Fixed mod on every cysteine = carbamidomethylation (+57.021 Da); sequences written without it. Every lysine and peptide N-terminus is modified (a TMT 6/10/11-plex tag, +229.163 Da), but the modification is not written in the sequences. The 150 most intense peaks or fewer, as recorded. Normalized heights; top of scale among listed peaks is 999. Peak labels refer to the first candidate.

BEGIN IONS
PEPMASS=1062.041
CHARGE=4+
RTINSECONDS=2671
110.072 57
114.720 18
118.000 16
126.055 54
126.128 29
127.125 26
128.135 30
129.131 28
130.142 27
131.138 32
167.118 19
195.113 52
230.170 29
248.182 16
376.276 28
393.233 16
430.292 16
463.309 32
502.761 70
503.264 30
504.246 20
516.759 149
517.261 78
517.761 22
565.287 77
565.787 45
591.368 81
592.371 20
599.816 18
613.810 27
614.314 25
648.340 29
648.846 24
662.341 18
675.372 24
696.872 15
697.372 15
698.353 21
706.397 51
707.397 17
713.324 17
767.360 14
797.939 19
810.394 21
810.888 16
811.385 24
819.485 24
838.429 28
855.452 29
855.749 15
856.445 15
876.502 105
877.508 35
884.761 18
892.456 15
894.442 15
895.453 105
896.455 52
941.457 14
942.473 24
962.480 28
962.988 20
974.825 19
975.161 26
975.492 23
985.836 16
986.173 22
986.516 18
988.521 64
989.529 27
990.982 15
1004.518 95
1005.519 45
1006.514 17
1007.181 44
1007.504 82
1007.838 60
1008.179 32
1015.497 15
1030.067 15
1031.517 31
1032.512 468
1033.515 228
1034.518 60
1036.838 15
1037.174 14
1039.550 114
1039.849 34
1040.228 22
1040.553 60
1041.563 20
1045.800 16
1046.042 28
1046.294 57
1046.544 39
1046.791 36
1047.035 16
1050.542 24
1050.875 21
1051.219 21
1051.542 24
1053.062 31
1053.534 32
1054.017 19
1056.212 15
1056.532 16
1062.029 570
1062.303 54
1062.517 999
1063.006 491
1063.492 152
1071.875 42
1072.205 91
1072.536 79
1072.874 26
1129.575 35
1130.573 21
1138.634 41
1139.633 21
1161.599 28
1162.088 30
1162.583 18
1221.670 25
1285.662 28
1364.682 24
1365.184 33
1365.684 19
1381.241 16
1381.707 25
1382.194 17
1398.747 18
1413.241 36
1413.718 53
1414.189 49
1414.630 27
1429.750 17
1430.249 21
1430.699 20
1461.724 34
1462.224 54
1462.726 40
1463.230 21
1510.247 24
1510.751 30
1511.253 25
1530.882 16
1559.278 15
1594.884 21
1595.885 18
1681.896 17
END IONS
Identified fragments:
immonium H 110.07
reporter ion 126.13
reporter ion 127.13
reporter ion 128.14
reporter ion 129.13
reporter ion 130.14
reporter ion 131.14
int PP-CO 167.12
int PP 195.11
tag ion 230.17
y1 376.28
b1 393.23
y2 463.31
int PPPPD 504.25
b7²⁺ 516.76
b7²⁺+i 517.26
b7²⁺+2i 517.76
b8²⁺ 565.29
b8²⁺+i 565.79
y3 591.37
y3+i 592.37
b9²⁺ 613.81
b9²⁺+i 614.31
b10²⁺ 662.34
b4 675.37
y4 706.40
y4+i 707.40
y12²⁺ 797.94
y5 819.49
b5 838.43
b14²⁺ 856.45
y6 876.50
y6+i 877.51
b6 895.45
b6+i 896.46
y24³⁺ 942.47
b16²⁺ 962.48
b16²⁺+i 962.99
y25³⁺ 974.83
y25³⁺+i 975.16
y25³⁺+2i 975.49
a7 1004.52
a7+i 1005.52
a7+2i 1006.51
y26³⁺ 1007.18
b7-NH3 1015.50
b7 1032.51
b7+i 1033.52
b7+2i 1034.52
y7 1039.55
y7+i 1040.55
y7+2i 1041.56
precursor-CH4SO⁴⁺ 1046.04
precursor-CH4SO⁴⁺+i 1046.29
precursor-CH4SO⁴⁺+2i 1046.54
precursor-CH4SO⁴⁺+3i 1046.79
y28³⁺ 1071.88
y28³⁺+i 1072.21
y28³⁺+2i 1072.54
y28³⁺+3i 1072.87
b8 1129.58
b8+i 1130.57
y8 1138.63
y8+i 1139.63
y19²⁺ 1161.60
y9-CH4SO 1221.67
y9 1285.66
y23²⁺ 1364.68
y23²⁺+i 1365.18
y23²⁺+2i 1365.68
y10-NH3 1381.71
y10 1398.75
y25²⁺ 1461.72
y25²⁺+i 1462.22
y25²⁺+2i 1462.73
y25²⁺+3i 1463.23
y26²⁺ 1510.25
y26²⁺+i 1510.75
y26²⁺+2i 1511.25
y12-CH4SO 1530.88
y12 1594.88
y12+i 1595.89
y13 1681.90
Sequence: YGPQYGHPPPPPPPPDYGPHADSPVLM(+15.99)VYGLDQSK (very high, 99%)
Modifications: oxidation on M27
Theoretical neutral mass: 4244.1083 Da
Matched intensity: 50%
Bonds covered: 24 of 34
Residues the ladder does not order: G2-Q4, P15-D16, Y17-D22, P24-V25

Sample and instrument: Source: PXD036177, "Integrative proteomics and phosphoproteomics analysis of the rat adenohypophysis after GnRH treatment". The biological source of the sample is Rattus norvegicus. Recorded for this sample: material: adenohypophysis; multiplexed conditions: negative control and GnRH (gonadorelin) treated. enzyme=trypsin. Fragment spectra were generated by HCD and measured on Q Exactive HF.